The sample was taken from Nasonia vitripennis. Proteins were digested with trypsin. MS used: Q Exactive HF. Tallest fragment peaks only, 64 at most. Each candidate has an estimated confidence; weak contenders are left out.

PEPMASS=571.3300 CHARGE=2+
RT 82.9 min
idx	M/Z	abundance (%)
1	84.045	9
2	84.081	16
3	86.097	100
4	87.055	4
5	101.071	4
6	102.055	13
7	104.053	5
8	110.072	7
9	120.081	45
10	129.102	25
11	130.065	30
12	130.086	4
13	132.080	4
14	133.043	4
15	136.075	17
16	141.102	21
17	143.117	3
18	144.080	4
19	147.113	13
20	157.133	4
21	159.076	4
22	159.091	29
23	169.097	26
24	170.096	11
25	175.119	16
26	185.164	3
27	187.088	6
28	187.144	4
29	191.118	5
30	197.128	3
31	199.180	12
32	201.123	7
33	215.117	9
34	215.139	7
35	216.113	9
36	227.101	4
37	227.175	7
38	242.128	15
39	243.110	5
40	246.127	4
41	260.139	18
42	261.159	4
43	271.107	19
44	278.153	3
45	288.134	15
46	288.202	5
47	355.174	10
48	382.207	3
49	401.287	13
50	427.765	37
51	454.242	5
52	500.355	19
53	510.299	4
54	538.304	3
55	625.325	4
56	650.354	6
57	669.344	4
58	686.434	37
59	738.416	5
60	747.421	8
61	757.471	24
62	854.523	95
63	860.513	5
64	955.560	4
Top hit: WTPAWVLLR
How sure: 99%
Lower-ranked matches: none found
PTMs: none; Formula: C57H84N14O11; Precursor error: +0.9 ppm; Intensity explained: 56%; Bond coverage: 7 of 8; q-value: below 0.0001; Organism: Nasonia vitripennis; Order taken from the database: W1-T2
Labelled peaks:
86.097 imm(L/I)
141.102 internal PA-CO
159.091 imm(W)
169.097 internal PA
175.119 y1
199.180 internal LL-CO
227.175 internal LL
260.139 a2
288.134 b2
288.202 y2
355.174 internal PAW
401.287 y3
427.765 y7^2
454.242 internal PAWV
500.355 y4
686.434 y5
757.471 y6
854.523 y7